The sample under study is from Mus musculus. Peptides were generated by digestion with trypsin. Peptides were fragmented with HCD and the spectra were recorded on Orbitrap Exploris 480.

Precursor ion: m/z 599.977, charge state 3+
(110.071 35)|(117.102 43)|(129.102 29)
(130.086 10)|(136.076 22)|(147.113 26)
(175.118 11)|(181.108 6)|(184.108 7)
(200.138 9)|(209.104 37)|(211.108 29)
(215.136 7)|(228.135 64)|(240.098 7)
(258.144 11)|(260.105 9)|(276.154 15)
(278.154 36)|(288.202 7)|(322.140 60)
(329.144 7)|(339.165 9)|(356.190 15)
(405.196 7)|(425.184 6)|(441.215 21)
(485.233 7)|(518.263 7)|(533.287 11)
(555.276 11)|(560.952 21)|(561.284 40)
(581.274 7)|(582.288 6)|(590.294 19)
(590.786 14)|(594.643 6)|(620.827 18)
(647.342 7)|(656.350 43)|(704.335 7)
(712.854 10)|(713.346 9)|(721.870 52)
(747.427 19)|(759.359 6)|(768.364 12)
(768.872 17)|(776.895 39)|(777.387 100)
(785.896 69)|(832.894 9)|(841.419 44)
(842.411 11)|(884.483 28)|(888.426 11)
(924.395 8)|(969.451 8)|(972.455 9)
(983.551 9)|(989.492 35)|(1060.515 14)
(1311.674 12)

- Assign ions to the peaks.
  - 147.113: y(1)+ +K
- 276.154: y(2)+ +E
- 405.196: y(3)+ +E
- 533.287: y(4)+ +K
- 747.427: y(6)+ +TL
- 884.483: y(7)+ +H
- 983.551: y(8)+ +V
- 620.827: y(10)++ +EQ
- 1311.674: y(11)+ +A
- 656.350: y(11)++
- 721.870: y(12)++ +M
- 785.896: y(13)++ +Q
- 228.135: b(2)+ +VQ
- 356.190: b(3)+ +Q
- 129.102: y(1)-H2O+
- 130.086: y(1)-NH3+
- 258.144: y(2)-H2O+
- 647.342: y(11)-H2O++
- 712.854: y(12)-H2O++
- 713.346: y(12)-NH3++
- 776.895: y(13)-H2O++
- 777.387: y(13)-NH3++
- 841.419: y(14)-NH3++
- 211.108: b(2)-NH3+
- 339.165: b(3)-NH3+
- 200.138: a(2)+
- 215.136: int(TL)
- 260.105: int(QM)
- 329.144: int(AEQ)
- 110.071: imm(H)

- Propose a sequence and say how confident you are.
  VQQMAEQVHTLKEEK (0.99)

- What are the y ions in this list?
  y1, y2, y3, y4, y6, y7, y8, y10, y11, y12 and y13.

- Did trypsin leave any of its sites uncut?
  1 left uncut: after K12.

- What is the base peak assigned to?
  The ion y(13)-NH3++ accounts for m/z 777.387: the last 13 residues (QMAEQVHTLKEEK), charge 2+ after loss of ammonia.

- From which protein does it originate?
  Golgin subfamily A member 2 (Golga2, Q921M4), residues 411 to 425.